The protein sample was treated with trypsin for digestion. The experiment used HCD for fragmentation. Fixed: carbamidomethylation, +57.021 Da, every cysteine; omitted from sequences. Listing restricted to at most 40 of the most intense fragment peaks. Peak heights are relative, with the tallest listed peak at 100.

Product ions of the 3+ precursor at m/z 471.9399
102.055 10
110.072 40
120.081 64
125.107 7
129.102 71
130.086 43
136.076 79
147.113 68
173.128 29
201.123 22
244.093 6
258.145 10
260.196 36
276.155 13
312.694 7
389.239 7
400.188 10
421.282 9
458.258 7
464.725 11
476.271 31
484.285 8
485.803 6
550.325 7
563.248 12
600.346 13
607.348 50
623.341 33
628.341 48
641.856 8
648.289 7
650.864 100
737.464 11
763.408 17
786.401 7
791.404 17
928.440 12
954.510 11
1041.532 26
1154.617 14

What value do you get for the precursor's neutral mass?
1412.798 Da, found by subtracting 1.00728 from the m/z and multiplying the difference by 3.

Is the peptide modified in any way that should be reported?
The answer is no.

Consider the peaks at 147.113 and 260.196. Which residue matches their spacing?
Taking the difference yields 113.083, in agreement with leucine or isoleucine (L/I), residue mass 113.084.

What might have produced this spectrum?
1. LSNEEIRQAILK (near certain, 99%)

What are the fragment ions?
650.86 is y11^2+, 129.10 is y1-H2O, 147.11 is y1, 607.35 is y10^2+, 130.09 is y1-NH3, 260.20 is y2, 173.13 is a2, 1041.53 is b9, 201.12 is b2, 1154.62 is b10, 102.06 is imm E, 421.28 is y7^2+, 641.86 is y11-H2O^2+, 550.33 is y9^2+, 485.80 is y8^2+, 244.09 is internal NE
Likely co-fragmented peptide: VRVESGYFSLEK/3 at m/z 471.92, with 276.16 is y2, 389.24 is y3, 476.27 is y4, 484.29 is b4, 623.34 is y5, 628.34 is b6, 786.40 is y6, 791.40 is b7